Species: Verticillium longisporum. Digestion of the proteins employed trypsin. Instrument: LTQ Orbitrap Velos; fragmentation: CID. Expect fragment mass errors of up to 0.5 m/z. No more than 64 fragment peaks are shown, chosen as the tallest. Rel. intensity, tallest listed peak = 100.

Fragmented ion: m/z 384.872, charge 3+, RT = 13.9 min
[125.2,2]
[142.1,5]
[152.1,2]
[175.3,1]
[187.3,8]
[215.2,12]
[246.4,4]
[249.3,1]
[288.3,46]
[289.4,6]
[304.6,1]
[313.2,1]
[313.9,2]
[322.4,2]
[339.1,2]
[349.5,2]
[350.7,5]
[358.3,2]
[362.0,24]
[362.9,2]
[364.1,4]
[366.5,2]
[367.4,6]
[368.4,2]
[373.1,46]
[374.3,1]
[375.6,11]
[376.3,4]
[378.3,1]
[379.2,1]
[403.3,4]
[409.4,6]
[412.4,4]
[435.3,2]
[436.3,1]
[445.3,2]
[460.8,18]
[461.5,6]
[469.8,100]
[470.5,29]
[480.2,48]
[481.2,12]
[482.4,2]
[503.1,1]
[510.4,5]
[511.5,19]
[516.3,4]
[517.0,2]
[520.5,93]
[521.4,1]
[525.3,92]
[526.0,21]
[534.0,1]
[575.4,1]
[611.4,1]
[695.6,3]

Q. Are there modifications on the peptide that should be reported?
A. No.

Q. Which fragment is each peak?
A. a2 187.3; b2 215.2; y2 246.4; b6(2+) 322.4; b7(2+) 373.1; y3 409.4; y7(2+) 412.4; y8-18(2+) 460.8; y8(2+) 469.8; y4 510.4; y9-18(2+) 511.5; y9(2+) 520.5; y6 695.6

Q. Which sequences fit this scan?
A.
1. LTDKGQTYAR: 0.99

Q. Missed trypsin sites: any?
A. 1, located after K4.

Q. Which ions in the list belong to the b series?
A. b2, b6 and b7.

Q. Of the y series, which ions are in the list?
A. y2, y3, y4, y6, y7, y8 and y9.